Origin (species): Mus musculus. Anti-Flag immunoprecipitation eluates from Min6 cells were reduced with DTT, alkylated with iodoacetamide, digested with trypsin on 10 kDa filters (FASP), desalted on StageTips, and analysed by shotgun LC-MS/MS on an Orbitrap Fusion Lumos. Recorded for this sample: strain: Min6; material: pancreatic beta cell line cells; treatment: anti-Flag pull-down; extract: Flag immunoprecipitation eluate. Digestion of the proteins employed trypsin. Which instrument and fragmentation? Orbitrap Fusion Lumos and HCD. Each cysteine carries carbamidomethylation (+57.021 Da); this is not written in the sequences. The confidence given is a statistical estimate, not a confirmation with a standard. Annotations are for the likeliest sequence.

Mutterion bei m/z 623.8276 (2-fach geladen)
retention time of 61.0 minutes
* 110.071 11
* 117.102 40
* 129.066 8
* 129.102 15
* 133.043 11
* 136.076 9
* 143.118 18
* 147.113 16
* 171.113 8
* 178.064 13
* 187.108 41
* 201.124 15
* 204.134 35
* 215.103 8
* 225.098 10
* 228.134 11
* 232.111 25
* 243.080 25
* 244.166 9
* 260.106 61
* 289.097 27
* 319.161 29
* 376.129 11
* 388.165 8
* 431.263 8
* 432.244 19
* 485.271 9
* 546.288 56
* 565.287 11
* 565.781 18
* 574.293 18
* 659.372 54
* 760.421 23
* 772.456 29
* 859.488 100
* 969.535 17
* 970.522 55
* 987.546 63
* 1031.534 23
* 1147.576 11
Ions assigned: 147.113 (y1), 204.134 (y2), 319.161 (y3), 432.244 (y4), 546.288 (y5), 659.372 (y6), 772.456 (y7), 859.488 (y8), 987.546 (y9), 1147.576 (y10), 574.293 (y10^2), 260.106 (b2), 388.165 (b3), 129.102 (y1-H2O), 187.108 (y2-NH3), 969.535 (y9-H2O), 970.522 (y9-NH3), 485.271 (y9-H2O^2), 565.287 (y10-H2O^2), 565.781 (y10-NH3^2), 232.111 (a2), 201.124 (int(SL)), 228.134 (int(IN)), 289.097 (int(CQ)), 376.129 (int(CQS)), 133.043 (imm(C(cam)))
Sequence: VCQSLINLDGK
P(correct): 0.99
Alternatives: none close
Theoretical neutral mass: 1245.6387 Da
Share of listed intensity explained: 78%
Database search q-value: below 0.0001
From protein: Type 2 phosphatidylinositol 4,5-bisphosphate 4-phosphatase (Pip4p2, Q9CZX7)
Residues: 60-70
Taxon: Mus musculus
Neutral mass: 1245.641 Da